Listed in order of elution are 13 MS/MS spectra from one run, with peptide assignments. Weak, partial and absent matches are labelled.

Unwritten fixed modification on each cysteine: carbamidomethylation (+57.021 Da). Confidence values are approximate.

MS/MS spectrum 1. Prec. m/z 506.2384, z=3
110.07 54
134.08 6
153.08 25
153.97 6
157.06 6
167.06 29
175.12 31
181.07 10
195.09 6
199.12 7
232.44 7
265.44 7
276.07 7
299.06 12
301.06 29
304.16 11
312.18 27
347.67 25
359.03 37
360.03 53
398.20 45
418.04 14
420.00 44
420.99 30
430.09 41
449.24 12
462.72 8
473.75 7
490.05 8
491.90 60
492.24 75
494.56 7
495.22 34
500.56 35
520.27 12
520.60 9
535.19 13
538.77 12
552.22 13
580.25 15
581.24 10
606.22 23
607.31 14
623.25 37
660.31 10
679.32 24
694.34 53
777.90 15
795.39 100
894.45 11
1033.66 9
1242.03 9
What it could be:
1. (+43.01)-HQDQAVTSSAHHR - 0.99
Measured neutral mass: 1515.693 Da
Peak annotations: 110.07: Imm-H | 153.08: a(1) | 175.12: y(1) | 181.07: b(1) | 304.16: y(5) 2+ | 312.18: y(2) | 347.67: y(6) 2+ | 398.20: y(7) 2+ | 449.24: y(3) | 500.56: precursor-NH3 3+ | 520.27: y(4) | 535.19: b(4)-NH3 | 538.77: y(10)-NH3 2+ | 552.22: b(4) | 606.22: b(5)-NH3 | 607.31: y(5) | 623.25: b(5) | 660.31: y(12)-NH3 2+ | 694.34: y(6) | 795.39: y(7) | 894.45: y(8)

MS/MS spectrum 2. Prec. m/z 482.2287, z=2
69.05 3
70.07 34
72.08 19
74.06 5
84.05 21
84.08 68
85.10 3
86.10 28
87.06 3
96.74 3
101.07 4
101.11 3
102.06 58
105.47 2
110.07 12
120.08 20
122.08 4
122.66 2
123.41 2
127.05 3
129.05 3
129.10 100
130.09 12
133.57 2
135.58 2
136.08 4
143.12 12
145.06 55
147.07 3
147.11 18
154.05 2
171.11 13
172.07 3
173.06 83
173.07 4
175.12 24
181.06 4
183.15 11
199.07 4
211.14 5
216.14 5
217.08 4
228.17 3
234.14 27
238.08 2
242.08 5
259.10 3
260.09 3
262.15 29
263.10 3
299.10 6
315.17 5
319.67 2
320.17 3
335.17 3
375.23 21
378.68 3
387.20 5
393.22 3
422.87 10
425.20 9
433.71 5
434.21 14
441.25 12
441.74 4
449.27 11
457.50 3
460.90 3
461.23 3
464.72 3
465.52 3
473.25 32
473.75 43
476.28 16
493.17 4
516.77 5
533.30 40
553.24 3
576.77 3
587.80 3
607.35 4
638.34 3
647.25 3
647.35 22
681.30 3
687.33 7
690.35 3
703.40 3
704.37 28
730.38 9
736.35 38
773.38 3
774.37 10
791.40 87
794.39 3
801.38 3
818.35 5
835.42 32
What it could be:
1. (+43.01)-ESGNGTLSR - 0.99
Measured neutral mass: 962.443 Da
Peak annotations: 74.06: Imm-T | 84.05: Imm-E-H2O | 86.10: Imm-L/I | 87.06: Imm-N | 102.06: Imm-E | 145.06: a(1) | 173.06: b(1) | 175.12: y(1) | 242.08: b(2)-H2O | 259.10: internal-SGN | 260.09: b(2) | 262.15: y(2) | 299.10: b(3)-H2O | 315.17: y(6)-H2O 2+ | 375.23: y(3) | 387.20: y(8)-H2O 2+ | 476.28: y(4) | 533.30: y(5) | 647.35: y(6) | 704.37: y(7) | 774.37: y(8)-NH3 | 791.40: y(8)

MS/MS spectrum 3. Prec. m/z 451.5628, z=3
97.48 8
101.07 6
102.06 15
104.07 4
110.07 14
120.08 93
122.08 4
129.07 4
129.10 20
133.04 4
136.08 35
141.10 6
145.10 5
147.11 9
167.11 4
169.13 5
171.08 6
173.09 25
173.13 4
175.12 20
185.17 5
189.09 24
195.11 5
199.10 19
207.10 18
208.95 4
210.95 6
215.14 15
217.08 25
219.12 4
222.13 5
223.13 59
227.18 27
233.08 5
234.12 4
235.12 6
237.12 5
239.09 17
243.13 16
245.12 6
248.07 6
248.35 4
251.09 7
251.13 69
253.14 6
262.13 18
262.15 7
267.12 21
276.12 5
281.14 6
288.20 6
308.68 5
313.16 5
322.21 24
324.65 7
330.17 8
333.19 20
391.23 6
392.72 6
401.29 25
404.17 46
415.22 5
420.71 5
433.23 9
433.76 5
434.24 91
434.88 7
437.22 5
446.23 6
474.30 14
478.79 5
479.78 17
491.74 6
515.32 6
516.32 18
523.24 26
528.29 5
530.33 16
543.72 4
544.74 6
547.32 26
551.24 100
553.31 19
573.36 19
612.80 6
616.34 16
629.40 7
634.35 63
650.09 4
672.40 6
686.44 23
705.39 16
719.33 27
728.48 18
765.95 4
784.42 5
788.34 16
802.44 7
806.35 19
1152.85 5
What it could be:
1. RSCFPASLTASR - 0.99
Measured neutral mass: 1351.667 Da
Peak annotations: 120.08: Imm-F | 133.04: Imm-C(cam) | 145.10: internal-TA-CO | 173.09: internal-TA | 175.12: y(1) | 215.14: internal-LT | 245.12: y(2)-NH3 | 262.15: y(2) | 267.12: b(4)-H2O 2+ | 276.12: b(4) 2+ | 308.68: y(6)-H2O 2+ | 324.65: b(5) 2+ | 333.19: y(3) | 392.72: y(8)-H2O 2+ | 404.17: b(3) | 434.24: y(4) | 523.24: a(4) | 547.32: y(5) | 551.24: b(4) | 616.34: y(6)-H2O | 634.35: y(6) | 705.39: y(7) | 719.33: b(6) | 784.42: y(8)-H2O | 788.34: b(7)-H2O | 802.44: y(8) | 806.35: b(7)

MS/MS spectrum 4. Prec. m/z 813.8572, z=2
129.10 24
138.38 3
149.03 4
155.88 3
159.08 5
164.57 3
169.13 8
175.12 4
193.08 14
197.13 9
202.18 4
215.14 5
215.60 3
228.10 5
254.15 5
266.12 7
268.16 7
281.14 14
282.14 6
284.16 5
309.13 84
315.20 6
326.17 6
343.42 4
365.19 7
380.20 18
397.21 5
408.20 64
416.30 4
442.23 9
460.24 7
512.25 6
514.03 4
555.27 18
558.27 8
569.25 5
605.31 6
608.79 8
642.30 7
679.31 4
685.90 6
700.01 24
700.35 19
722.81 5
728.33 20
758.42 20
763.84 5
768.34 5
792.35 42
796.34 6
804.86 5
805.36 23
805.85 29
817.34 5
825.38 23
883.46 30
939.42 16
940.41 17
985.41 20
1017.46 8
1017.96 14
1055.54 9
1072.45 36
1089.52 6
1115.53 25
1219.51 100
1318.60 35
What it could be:
1. (+43.01)-GAHVFSCGYQNSTR - 0.99
Measured neutral mass: 1625.700 Da
Peak annotations: 175.12: y(1) | 281.14: a(3) | 309.13: b(3) | 380.20: a(4) | 408.20: b(4) | 555.27: b(5) | 642.30: b(6) | 728.33: y(12) 2+ | 763.84: y(13) 2+ | 804.86: precursor-H2O 2+ | 825.38: y(7) | 985.41: y(8) | 1072.45: y(9) | 1219.51: y(10)

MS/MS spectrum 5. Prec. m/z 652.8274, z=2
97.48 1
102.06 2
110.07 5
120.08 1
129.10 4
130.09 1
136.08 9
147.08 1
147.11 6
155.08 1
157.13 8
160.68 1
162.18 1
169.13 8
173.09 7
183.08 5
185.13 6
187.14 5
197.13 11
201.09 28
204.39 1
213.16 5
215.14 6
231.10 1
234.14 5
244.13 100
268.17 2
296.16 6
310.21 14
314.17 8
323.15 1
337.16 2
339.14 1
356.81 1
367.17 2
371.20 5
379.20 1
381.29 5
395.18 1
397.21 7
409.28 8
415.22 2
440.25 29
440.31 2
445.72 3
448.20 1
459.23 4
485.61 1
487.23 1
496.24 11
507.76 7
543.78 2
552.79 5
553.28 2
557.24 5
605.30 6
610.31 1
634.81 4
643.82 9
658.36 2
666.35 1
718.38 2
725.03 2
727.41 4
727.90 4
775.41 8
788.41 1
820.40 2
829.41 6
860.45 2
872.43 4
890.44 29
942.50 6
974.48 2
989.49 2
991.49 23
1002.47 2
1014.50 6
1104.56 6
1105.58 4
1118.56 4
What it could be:
1. EALTN(+0.98)GLSFHSK - 0.99
Measured neutral mass: 1303.640 Da
Peak annotations: 102.06: a(1) | 110.07: Imm-H | 120.08: Imm-F | 129.10: y(1)-H2O | 130.09: y(1)-NH3 | 147.11: y(1) | 173.09: a(2) | 183.08: b(2)-H2O | 201.09: b(2) | 234.14: y(2) | 296.16: b(3)-H2O | 314.17: b(3) | 371.20: y(3) | 397.21: b(4)-H2O | 415.22: b(4) | 445.72: y(8) 2+ | 487.23: y(9)-H2O 2+ | 496.24: y(9) 2+ | 543.78: y(10)-H2O 2+ | 552.79: y(10) 2+ | 605.30: y(5) | 643.82: precursor-H2O 2+ | 718.38: y(6) | 775.41: y(7) | 872.43: y(8)-H2O | 890.44: y(8) | 991.49: y(9) | 1104.56: y(10)

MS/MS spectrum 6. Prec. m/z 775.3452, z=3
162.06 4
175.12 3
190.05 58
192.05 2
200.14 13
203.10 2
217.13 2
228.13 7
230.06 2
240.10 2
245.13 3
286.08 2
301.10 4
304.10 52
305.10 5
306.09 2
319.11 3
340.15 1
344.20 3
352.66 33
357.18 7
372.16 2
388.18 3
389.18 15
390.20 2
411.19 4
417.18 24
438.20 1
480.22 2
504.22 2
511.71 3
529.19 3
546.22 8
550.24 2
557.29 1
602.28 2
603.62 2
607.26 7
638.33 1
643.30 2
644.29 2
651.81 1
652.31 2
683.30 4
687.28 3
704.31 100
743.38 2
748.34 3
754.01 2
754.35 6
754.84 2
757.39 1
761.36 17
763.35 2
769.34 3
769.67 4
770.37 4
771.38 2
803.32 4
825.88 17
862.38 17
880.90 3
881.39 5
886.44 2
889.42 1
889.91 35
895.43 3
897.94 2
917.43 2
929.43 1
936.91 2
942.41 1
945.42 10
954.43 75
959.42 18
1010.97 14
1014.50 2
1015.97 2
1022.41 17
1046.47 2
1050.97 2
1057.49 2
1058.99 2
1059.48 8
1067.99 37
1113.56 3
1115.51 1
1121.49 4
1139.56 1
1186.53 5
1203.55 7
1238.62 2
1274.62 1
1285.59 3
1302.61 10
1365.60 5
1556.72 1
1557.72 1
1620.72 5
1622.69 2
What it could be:
1. (+42.01)-M(+15.99)NLEQERPFVCSAPGCSQR - 0.99
Measured neutral mass: 2323.014 Da
Peak annotations: 162.06: a(1) | 175.12: y(1) | 190.05: b(1) | 200.14: internal-NL-CO | 217.13: internal-PF-CO | 228.13: internal-NL | 240.10: b(2)-CH4SO | 245.13: internal-PF | 286.08: b(2)-H2O | 301.10: internal-CSA-H2O | 304.10: b(2) | 319.11: internal-CSA | 344.20: internal-PFV | 352.66: y(6) 2+ | 357.18: internal-NLE | 388.18: y(7) 2+ | 389.18: a(3) | 417.18: b(3) | 480.22: b(7) 2+ | 504.22: internal-PFVC | 511.71: y(9) 2+ | 529.19: b(4)-NH3 | 546.22: b(4) | 550.24: y(4) | 602.28: b(9) 2+ | 607.26: y(5) | 643.30: b(10)-NH3 2+ | 651.81: b(10) 2+ | 652.31: b(10) 2+ isotope | 683.30: y(12) 2+ | 687.28: y(6)-NH3 | 704.31: y(6) | 754.01: precursor-CH4SO 3+ | 754.35: precursor-CH4SO 3+ isotope | 761.36: y(13) 2+ | 769.34: precursor-H2O 3+ | 769.67: precursor-NH3 3+ | 803.32: b(6) | 825.88: y(14) 2+ | 862.38: y(8) | 880.90: y(15)-H2O 2+ | 881.39: y(15)-NH3 2+ | 889.91: y(15) 2+ | 942.41: b(7)-NH3 | 945.42: y(16)-H2O 2+ | 954.43: y(16) 2+ | 959.42: b(7) | 1010.97: y(17) 2+ | 1022.41: y(9) | 1058.99: y(18)-H2O 2+ | 1059.48: y(18)-NH3 2+ | 1067.99: y(18) 2+ | 1186.53: b(9)-NH3 | 1203.55: b(9) | 1238.62: b(10)-CH4SO | 1274.62: a(10) | 1285.59: b(10)-NH3 | 1302.61: b(10) | 1365.60: y(12) | 1556.72: b(13)-CH4SO | 1557.72: b(13)-CH4SO isotope | 1620.72: b(13)

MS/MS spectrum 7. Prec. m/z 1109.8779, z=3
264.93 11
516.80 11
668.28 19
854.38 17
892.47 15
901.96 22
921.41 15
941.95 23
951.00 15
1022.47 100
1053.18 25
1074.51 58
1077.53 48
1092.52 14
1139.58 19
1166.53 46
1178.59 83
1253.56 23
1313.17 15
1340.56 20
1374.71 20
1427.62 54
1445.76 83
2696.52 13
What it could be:
1. KLSTTGSSDSITPVAPTSAVSSSGSPASVM(+15.99)TNMR - 0.50
2. KLSTTGSSDSITPVAPTSAVSSSGSPASVMTNM(+15.99)R - 0.35
Same sequence; the site is what is uncertain.
Measured neutral mass: 3326.612 Da
Peak annotations (best match): 668.28: y(5) | 854.38: y(7) | 892.47: b(19)-H2O 2+ | 941.95: y(19) 2+ | 951.00: b(20) 2+ | 1022.47: y(9) | 1077.53: b(11) | 1166.53: y(11) | 1178.59: b(12) | 1253.56: y(12) | 1374.71: b(14) | 1427.62: y(14) | 1445.76: b(15)

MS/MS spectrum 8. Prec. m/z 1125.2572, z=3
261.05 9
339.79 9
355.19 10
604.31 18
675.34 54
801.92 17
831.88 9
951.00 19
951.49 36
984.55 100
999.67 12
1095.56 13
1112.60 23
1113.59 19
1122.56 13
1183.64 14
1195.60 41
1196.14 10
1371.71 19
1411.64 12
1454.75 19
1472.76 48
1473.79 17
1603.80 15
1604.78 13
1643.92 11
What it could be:
1. APPSSSVTGAHVAQIQAQGITSTAQPLVAGTANGGK picked at isotope +1 - 0.60
Measured neutral mass: 3372.750 Da (M+1 peak)
Peak annotations: 604.31: y(7) | 675.34: y(8) | 801.92: b(17) 2+ | 951.00: b(20) 2+ | 984.55: y(11) | 1095.56: b(23) 2+ | 1112.60: y(12) | 1122.56: b(24)-NH3 2+ | 1183.64: y(13) | 1371.71: y(15) | 1454.75: y(16)-H2O | 1472.76: y(16)

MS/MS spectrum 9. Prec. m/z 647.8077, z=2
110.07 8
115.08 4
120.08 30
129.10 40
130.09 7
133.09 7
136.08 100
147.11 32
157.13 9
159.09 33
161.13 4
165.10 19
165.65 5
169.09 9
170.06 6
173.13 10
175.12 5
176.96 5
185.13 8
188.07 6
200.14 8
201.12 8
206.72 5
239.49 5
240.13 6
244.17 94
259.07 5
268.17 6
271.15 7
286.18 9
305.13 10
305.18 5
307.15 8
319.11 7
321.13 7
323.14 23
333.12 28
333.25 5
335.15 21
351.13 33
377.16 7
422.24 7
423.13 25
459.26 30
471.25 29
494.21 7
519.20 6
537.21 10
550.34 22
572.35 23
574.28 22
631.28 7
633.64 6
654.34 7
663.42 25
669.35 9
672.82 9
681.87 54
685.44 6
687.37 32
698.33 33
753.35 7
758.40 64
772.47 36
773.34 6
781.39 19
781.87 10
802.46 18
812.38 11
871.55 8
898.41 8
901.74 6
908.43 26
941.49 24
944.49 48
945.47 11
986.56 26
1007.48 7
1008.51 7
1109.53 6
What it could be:
1. (+43.01)-GSYWAIDTNPK - 0.99
Measured neutral mass: 1293.601 Da
Peak annotations: 129.10: y(1)-H2O | 130.09: y(1)-NH3 | 136.08: Imm-Y | 147.11: y(1) | 157.13: internal-AI-CO | 159.09: Imm-W | 185.13: internal-AI | 188.07: b(2) | 244.17: y(2) | 323.14: a(3) | 333.12: b(3)-H2O | 351.13: b(3) | 459.26: y(4) | 519.20: b(4)-H2O | 537.21: b(4) | 574.28: y(5) | 669.35: y(6)-H2O | 687.37: y(6) | 758.40: y(7) | 944.49: y(8)

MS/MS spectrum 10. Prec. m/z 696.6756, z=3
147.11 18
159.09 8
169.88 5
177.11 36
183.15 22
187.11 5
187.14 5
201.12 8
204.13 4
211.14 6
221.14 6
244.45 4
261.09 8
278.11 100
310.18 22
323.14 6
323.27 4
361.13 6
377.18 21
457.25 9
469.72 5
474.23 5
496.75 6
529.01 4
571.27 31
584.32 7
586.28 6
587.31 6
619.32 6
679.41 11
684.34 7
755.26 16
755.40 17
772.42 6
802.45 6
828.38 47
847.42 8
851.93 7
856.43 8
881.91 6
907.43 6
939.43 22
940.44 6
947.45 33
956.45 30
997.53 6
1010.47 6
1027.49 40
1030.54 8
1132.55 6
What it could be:
1. YNVPISSADIAQNQEFYK picked at isotope +1 - 0.90
Measured neutral mass: 2087.005 Da (M+1 peak)
Peak annotations: 147.11: y(1) | 183.15: internal-PI-CO | 201.12: internal-IS | 211.14: internal-PI | 261.09: b(2)-NH3 | 278.11: b(2) | 310.18: y(2) | 361.13: internal-SSAD | 377.18: b(3) | 457.25: y(3) | 469.72: y(7)-H2O 2+ | 474.23: b(4) | 571.27: internal-PISSAD | 586.28: y(4) | 587.31: b(5) | 828.38: y(6) | 847.42: y(15)-NH3 2+ | 939.43: y(7)-NH3 | 947.45: b(9) | 956.45: y(7) | 1010.47: y(8)-NH3 | 1027.49: y(8)

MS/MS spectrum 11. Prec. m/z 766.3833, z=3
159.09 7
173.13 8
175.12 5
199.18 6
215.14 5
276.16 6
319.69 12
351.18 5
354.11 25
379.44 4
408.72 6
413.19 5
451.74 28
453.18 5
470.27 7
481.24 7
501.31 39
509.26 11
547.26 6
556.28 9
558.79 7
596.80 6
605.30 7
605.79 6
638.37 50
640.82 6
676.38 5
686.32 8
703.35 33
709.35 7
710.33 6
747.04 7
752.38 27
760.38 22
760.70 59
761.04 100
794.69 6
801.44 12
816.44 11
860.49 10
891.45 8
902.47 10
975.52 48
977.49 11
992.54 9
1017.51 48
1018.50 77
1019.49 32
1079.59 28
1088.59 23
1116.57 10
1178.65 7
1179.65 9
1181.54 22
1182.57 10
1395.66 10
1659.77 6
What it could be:
1. (+43.01)-NRELFISDYVDTYHAAALR - 0.99
Measured neutral mass: 2296.128 Da
Peak annotations: 175.12: y(1) | 319.69: y(6) 2+ | 351.18: internal-HAAA | 408.72: b(6) 2+ | 451.74: y(8) 2+ | 501.31: y(5) | 509.26: y(9) 2+ | 556.28: b(4) | 558.79: y(10) 2+ | 638.37: y(6) | 640.82: b(10) 2+ | 686.32: b(5)-NH3 | 703.35: b(5) | 760.38: precursor-H2O 3+ | 760.70: precursor-NH3 3+ | 761.04: precursor-NH3 3+ isotope | 801.44: y(7) | 816.44: b(6) | 902.47: y(8) | 1017.51: y(9) | 1018.50: b(8) | 1116.57: y(10) | 1181.54: b(9) | 1395.66: b(11) | 1659.77: b(13)

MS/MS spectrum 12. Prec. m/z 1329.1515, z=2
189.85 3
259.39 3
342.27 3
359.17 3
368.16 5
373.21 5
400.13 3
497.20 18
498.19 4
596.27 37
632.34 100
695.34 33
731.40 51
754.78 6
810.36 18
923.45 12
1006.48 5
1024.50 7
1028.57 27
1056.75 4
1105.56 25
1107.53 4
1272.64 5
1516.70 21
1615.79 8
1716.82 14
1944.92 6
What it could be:
1. QNAAEVVDLTVDEDEPTVVPTTSAR picked at isotope +1 - 0.80
2. Q(+0.98)NAAEVVDLTVDEDEPTVVPTTSAR - 0.05
Measured neutral mass: 2656.288 Da (M+1 peak)
Peak annotations (best match): 368.16: b(4)-NH3 | 497.20: b(5)-NH3 | 596.27: b(6)-NH3 | 632.34: y(6) | 695.34: b(7)-NH3 | 731.40: y(7) | 810.36: b(8)-NH3 | 923.45: b(9)-NH3 | 1024.50: b(10)-NH3 | 1028.57: y(10) | 1272.64: y(12) | 1516.70: y(14) | 1615.79: y(15) | 1716.82: y(16) | 1944.92: y(18)

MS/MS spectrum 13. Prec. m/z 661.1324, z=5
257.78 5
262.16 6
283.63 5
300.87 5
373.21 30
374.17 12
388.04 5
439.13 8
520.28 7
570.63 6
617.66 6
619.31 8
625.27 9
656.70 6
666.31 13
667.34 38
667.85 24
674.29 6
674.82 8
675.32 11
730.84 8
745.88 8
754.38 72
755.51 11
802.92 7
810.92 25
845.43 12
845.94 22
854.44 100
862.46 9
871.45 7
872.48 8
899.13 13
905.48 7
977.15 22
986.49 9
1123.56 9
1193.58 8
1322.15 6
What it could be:
1. STNASFTLGHGFQFVSLSSPLHN(+0.98)HTLFPEK - 0.90
Measured neutral mass: 3300.626 Da
Peak annotations: 373.21: y(3) | 374.17: b(4) | 520.28: y(4) | 666.31: b(13)-NH3 2+ | 667.34: y(11) 2+ | 674.82: b(13) 2+ | 675.32: b(13) 2+ isotope | 745.88: y(13)-NH3 2+ | 754.38: y(13) 2+ | 810.92: y(14) 2+ | 845.43: y(15)-H2O 2+ | 854.44: y(15) 2+ | 871.45: y(7) | 977.15: b(27) 3+ | 986.49: y(8) | 1123.56: y(9)

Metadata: Source species: Homo sapiens. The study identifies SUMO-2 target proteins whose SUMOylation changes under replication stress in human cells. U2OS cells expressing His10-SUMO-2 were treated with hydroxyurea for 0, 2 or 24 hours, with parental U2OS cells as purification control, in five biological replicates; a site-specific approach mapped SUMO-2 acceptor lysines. Recorded for this sample: strain: U2OS; extract: His10-SUMO-2 conjugate purification (denaturing). Protease for the digest: trypsin. The data were collected using HCD fragmentation.